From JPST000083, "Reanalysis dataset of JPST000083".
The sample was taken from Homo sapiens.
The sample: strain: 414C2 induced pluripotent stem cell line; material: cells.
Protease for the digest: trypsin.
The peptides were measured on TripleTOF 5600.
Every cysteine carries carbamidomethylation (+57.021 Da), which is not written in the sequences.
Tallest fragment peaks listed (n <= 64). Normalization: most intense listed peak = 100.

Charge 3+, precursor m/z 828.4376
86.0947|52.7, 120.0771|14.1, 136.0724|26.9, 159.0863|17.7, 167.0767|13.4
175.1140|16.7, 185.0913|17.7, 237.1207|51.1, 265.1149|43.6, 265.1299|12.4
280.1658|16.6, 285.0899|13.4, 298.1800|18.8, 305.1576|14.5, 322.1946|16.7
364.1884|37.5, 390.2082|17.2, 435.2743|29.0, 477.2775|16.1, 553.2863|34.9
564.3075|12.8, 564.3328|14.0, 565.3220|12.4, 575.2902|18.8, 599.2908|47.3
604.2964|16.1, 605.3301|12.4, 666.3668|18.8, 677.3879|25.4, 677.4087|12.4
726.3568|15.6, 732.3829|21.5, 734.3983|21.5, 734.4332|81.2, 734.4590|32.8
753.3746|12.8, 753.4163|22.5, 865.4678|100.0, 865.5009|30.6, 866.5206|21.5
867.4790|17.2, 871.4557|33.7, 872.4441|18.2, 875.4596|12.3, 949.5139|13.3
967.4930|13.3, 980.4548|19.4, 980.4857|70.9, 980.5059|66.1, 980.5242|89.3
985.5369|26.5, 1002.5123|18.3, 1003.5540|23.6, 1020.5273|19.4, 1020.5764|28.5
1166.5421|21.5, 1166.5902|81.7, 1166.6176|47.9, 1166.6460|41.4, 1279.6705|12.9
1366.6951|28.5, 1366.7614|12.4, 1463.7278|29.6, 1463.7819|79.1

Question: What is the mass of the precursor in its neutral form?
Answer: 2482.291 Da, which is the difference m/z − 1.00728 multiplied by 3.

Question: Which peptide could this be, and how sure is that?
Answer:
1. TYVLQNSTLPSIWDMGLELFR: 99%

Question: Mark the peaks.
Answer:
ion	m/z
Imm-L/I	86.0947
a2	237.1207
b2	265.1149
internal LPS-H2O	280.1658
internal LPS	298.1800
y2-NH3	305.1576
b3	364.1884
y3	435.2743
b4	477.2775
y4	564.3075
b5	605.3301
y5	677.3879
y12^2	732.3829
y6	734.4332
y7	865.4678
y8	980.4857
b9-H2O	1002.5123
b9	1020.5273
y10	1279.6705
y11	1366.6951
y12	1463.7278